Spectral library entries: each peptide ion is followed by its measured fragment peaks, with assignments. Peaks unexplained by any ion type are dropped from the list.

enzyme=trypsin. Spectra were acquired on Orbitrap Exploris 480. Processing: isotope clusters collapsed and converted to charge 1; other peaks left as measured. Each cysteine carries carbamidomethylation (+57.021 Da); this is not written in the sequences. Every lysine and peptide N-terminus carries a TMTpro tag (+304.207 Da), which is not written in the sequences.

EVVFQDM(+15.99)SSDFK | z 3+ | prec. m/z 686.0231
120.0804:8429 Imm-F
244.0919:1041 internal QD
263.0690:815 internal DM(+15.99)
276.1333:877 internal FQ
305.2140:1956 whole tag
434.2558:4824 b1
451.3191:6099 y1
505.3289:725 a2
533.3238:8325 b2
598.3868:2424 y2
632.3923:10000 b3
713.4139:848 y3
779.4620:2846 b4
887.4738:482 y5
1022.5466:447 b6
Confidence in the match: 99%

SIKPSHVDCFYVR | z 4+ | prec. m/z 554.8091
110.0708:10000 Imm-H
120.0805:1047 Imm-F
136.0754:599 Imm-Y
175.1186:1981 y1
276.0645:488 internal DC
305.2137:1336 whole tag
364.2516:247 a1
392.2456:1352 b1
423.1322:327 internal DCF
437.2499:633 y3
439.1931:363 internal SHVD
477.3338:385 a2
505.3297:640 b2
517.8456:257 b4 2+
584.3184:1054 y4
744.3467:4240 y5
842.3442:209 y6-NH3
859.3735:7528 y6
909.6380:1182 a3
937.6298:9375 b3
958.4427:1295 y7
1093.7196:1266 a5
1103.7035:1840 b5-H2O
1121.7141:6920 b5
1230.7772:2653 a6
1258.7734:1003 b6
1279.5852:3243 y10
1472.8665:1253 b8
Confidence in the match: 99%

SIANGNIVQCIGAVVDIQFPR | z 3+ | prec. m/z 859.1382
228.1338:970 internal NI
272.1714:1803 y2
289.0950:697 internal QC
331.1426:862 internal CIG
419.2377:612 y3
505.3287:1660 b2
576.3651:1221 b3
660.3811:3247 y5
690.4091:1538 b4
747.4294:1664 b5
775.4077:1870 y6
833.4739:578 a6
861.4711:9521 b6
874.4734:1133 y7
973.5433:907 y8
974.5549:10000 b7
1044.5848:1190 y9
1073.6266:2369 b8
1101.6029:6880 y10
1214.6768:527 y11
Confidence in the match: 99%